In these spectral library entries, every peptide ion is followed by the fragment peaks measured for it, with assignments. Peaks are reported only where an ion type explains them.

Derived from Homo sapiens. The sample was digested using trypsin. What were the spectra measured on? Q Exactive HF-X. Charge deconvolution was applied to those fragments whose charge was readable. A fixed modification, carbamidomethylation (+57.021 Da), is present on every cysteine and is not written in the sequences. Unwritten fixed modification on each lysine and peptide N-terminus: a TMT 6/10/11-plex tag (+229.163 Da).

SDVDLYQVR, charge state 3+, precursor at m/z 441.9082
432.231, 999 b2
646.327, 961 b4
136.076, 751 immonium Y
565.311, 524 y4
175.120, 403 y1
402.247, 396 y3
230.171, 353 intact tag
531.299, 252 b3
158.093, 168 y1-NH3
274.188, 159 y2
292.130, 140 int YQ
385.220, 137 y3-NH3
678.396, 119 y5
101.071, 90 immonium Q
257.162, 83 y2-NH3
317.203, 78 b1
503.305, 59 a3
759.414, 50 b5
793.423, 47 y6
384.236, 44 y3-H2O
112.087, 37 immonium R-NH3
548.284, 33 y4-NH3
Chance of being right: 99%

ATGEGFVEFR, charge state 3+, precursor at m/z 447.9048
120.081, 999 immonium F
230.171, 598 intact tag
322.189, 435 y2
645.343, 381 b5
550.300, 344 y4
175.120, 321 y1
459.278, 294 b3
451.231, 291 y3
588.321, 232 b4
102.055, 176 immonium E
560.326, 139 a4
305.162, 128 y2-NH3
158.093, 128 y1-NH3
301.208, 114 b1
402.256, 102 b2
273.213, 72 a1
201.124, 60 int VE-CO
229.119, 54 int VE
627.333, 47 b5-H2O
433.221, 44 y3-H2O
754.393, 43 y6
112.087, 32 immonium R-NH3
697.371, 30 y5
Chance of being right: 99%

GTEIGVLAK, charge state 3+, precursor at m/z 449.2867
687.389, 999 b5
447.314, 960 y2
376.277, 849 y1
517.283, 700 b3
230.171, 583 intact tag
560.398, 348 y3
630.367, 199 b4
489.288, 166 a3
786.458, 155 b6
758.464, 141 a6
602.372, 126 a4
388.240, 124 b2
157.134, 65 int LA-CO
659.395, 43 a5
360.245, 42 a2
716.488, 26 y5
102.055, 23 immonium E
185.129, 20 int LA
669.381, 19 b5-H2O
157.098, 19 int GV
Chance of being right: 99%

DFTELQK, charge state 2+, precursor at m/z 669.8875
230.171, 999 intact tag
1338.771, 588 p
376.277, 245 y1
345.198, 243 b1
722.358, 225 b4
504.335, 112 y2
835.443, 110 b5
617.420, 91 y3
593.315, 86 b3
492.267, 83 b2
464.272, 69 a2
963.501, 67 b6
694.363, 64 a4
120.081, 63 immonium F
994.579, 52 y6
847.510, 48 y5
746.464, 46 y4
487.309, 38 y2-NH3
807.447, 35 a5
704.349, 31 b4-H2O
101.071, 28 immonium Q
565.319, 25 a3
102.055, 24 immonium E
575.306, 23 b3-H2O
935.506, 19 a6
Chance of being right: 99%

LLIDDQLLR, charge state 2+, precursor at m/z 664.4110
230.171, 999 intact tag
175.120, 344 y1
529.347, 214 y4
343.255, 189 b1
456.339, 137 b2
799.479, 128 b5
644.375, 123 y5
315.260, 110 a1
684.451, 101 b4
927.538, 88 b6
569.424, 69 b3
985.571, 66 y8
158.093, 61 y1-NH3
101.071, 57 immonium Q
271.177, 47 y2-NH3
288.204, 39 y2
112.087, 33 immonium R-NH3
872.487, 32 y7
472.204, 30 int IDDQ
359.121, 24 int DDQ
759.402, 24 y6
899.542, 21 a6
1040.621, 21 b7
Chance of being right: 99%

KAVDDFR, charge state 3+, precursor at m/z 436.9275
322.188, 999 y2
987.590, 589 b5
872.562, 270 b4
175.119, 245 y1
230.171, 239 intact tag
120.081, 197 immonium F
1308.771, 155 p
305.162, 99 y2-NH3
658.467, 87 b2
158.093, 82 y1-NH3
630.472, 74 a2
559.435, 67 a1
757.536, 63 b3
587.430, 56 b1
729.541, 52 a3
112.087, 42 immonium R-NH3
722.349, 25 y6
304.178, 13 y2-H2O
157.109, 12 y1-H2O
Chance of being right: 98%